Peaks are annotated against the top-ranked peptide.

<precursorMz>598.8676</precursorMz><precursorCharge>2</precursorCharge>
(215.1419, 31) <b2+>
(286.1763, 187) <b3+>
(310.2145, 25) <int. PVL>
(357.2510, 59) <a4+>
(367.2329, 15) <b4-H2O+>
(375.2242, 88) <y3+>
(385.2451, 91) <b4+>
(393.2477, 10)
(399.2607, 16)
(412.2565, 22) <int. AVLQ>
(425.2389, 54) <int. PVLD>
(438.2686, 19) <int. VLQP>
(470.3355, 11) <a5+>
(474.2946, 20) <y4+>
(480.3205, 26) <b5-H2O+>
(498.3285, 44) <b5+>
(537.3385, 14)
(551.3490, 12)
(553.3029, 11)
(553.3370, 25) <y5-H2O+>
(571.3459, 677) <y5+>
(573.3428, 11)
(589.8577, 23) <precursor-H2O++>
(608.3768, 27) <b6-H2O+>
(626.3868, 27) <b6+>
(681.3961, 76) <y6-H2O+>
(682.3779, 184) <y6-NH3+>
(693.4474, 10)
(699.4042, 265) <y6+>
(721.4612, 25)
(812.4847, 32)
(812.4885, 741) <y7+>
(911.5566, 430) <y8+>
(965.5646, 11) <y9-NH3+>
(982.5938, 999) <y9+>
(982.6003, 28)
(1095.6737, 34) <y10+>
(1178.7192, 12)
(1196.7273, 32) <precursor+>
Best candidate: TLAVLQPVLDK
Probability: 99%
Modifications: none; Chemical formula: C55H97N13O16; Mass error: +2.5 ppm; Share of listed intensity explained: 96%; Source protein: Uncharacterized protein (A0A6M4B9K2); Peptide ends: one end was not made by the enzyme; Stretches of unproven order: L9-K11

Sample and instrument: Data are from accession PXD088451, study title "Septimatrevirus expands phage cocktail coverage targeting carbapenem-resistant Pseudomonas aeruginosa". Proteins were subjected to digestion with trypsin. Spectra were acquired on timsTOF HT.